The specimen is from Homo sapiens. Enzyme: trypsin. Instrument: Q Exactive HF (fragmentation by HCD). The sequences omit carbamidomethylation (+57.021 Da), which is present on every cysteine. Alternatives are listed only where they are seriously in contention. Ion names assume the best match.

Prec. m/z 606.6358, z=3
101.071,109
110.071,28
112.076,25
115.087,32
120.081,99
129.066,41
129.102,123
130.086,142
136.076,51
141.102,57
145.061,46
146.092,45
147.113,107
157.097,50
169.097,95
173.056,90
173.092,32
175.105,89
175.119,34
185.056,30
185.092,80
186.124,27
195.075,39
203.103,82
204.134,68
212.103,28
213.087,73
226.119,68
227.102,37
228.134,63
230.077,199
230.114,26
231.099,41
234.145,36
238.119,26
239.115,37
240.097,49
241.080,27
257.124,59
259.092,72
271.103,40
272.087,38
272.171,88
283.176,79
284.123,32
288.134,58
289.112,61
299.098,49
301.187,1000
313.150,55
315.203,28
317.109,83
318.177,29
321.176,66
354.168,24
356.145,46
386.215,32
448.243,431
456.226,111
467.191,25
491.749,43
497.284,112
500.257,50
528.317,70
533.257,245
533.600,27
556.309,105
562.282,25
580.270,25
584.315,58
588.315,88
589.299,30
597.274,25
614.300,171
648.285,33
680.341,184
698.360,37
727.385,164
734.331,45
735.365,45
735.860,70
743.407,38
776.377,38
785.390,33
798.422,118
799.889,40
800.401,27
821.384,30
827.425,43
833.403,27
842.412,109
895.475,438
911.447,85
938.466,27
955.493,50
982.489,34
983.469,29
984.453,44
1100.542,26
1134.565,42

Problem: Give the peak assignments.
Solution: 101.071 Q immonium, 129.102 y1-H2O, 130.086 y1-NH3, 147.113 y1, 175.105 a2, 185.092 b2-H2O, 203.103 b2, 234.145 y2, 313.150 b3-H2O, 321.176 y3, 533.257 y5, 648.285 y6, 680.341 y13^2, 735.365 y14-H2O^2, 735.860 y14-NH3^2, 776.377 y7, 799.889 y15-NH3^2, 1134.565 y11

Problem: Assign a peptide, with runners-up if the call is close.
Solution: TTQQPQSGTLKDPDSSK - confident

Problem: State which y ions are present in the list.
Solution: y1, y2, y3, y5, y6, y7, y11 and y13.

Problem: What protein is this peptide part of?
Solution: Synapsin-2 (SYN2, Q92777), residues 431 to 447.

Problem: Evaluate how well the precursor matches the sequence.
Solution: A theoretical m/z of 606.6340 puts the error at +2.9 ppm.